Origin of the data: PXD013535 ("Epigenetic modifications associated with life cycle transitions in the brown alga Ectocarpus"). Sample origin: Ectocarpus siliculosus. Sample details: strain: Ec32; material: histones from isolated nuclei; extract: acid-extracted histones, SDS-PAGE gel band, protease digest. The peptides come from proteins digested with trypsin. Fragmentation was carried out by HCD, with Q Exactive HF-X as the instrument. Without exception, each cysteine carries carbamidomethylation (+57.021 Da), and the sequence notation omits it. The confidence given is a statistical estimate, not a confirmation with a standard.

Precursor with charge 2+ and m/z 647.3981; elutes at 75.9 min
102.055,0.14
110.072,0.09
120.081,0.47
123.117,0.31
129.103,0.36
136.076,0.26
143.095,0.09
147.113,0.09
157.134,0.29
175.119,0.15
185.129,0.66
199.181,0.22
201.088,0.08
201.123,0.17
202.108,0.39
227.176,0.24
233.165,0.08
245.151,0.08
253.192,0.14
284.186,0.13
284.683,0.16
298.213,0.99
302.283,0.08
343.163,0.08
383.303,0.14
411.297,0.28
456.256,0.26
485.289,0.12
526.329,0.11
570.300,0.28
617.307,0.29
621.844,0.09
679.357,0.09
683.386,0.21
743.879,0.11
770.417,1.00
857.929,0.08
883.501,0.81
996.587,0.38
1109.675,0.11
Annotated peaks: 175.119 is y(1) +R, 456.256 is y(4) +PSP, 570.300 is y(5) +N, 683.386 is y(6) +I, 770.417 is y(7) +S, 883.501 is y(8) +I, 996.587 is y(9) +L, 1109.675 is y(10) +L, 185.129 is b(2) +AL, 298.213 is b(3) +L, 411.297 is b(4) +L, 157.134 is a(2), 383.303 is a(4), 199.181 is internal LL-CO, 201.123 is internal IS, 227.176 is internal LL
Peptide call: ALLLISINPSPR
Confidence: very strong, 99%
Modifications: none; Explained intensity: 61%; Bond coverage: 8 of 11; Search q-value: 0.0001; Protein match: non-specific serine/threonine protein kinase (Esi_0000_0326, D8LB98); Residues: 406-417; Stretches of unproven order: A1-L2, P9-P11